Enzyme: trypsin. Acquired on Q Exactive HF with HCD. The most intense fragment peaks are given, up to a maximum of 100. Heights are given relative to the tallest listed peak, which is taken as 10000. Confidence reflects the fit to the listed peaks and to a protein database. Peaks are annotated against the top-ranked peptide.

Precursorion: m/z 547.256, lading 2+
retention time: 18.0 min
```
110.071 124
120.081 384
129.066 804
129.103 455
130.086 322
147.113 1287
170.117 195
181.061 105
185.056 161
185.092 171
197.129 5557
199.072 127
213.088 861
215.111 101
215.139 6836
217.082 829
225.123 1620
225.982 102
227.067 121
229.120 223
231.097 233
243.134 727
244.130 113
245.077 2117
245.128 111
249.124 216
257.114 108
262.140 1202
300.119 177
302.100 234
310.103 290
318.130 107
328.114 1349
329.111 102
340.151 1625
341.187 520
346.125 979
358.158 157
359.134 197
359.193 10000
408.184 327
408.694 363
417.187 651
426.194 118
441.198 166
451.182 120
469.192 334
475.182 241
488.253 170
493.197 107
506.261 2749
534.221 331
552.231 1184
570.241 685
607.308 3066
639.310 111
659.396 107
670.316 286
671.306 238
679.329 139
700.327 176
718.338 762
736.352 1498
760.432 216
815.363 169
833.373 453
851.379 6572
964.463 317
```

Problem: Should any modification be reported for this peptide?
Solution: No modifications to list.

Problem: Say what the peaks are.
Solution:
147.11 y1
262.14 y2
359.19 y3
506.26 y4
607.31 y5
736.35 y6
851.38 y7
426.19 y7++
964.46 y8
243.13 b2
358.16 b3
129.10 y1-H2O
130.09 y1-NH3
244.13 y2-H2O
488.25 y4-H2O
718.34 y6-H2O
833.37 y7-H2O
417.19 y7-H2O++
225.12 b2-H2O
340.15 b3-H2O
469.19 b4-H2O
570.24 b5-H2O
215.14 a2
185.09 internal PD-CO
213.09 internal PD
217.08 internal DE-CO
227.07 internal DE-H2O
229.12 internal ID
231.10 internal ET
245.08 internal DE
245.13 internal FP
249.12 internal TF
328.11 internal DET-H2O
346.13 internal DET
120.08 Imm-F

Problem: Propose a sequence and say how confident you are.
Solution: EIDETFPDK
Assignment confidence: 0.99
Runners-up: none found

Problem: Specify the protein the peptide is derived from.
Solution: Cytochrome P450 3A (LOC118317276, A0A8D3DGU5), residues 364 to 372; the same sequence is also encoded elsewhere (other genes: 4).

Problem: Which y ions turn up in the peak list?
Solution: y1, y2, y3, y4, y5, y6, y7 and y8.

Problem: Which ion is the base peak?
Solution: The m/z 359.193 peak is y3, meaning the last 3 residues (PDK), charge 1+.

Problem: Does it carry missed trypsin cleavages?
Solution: No missed sites.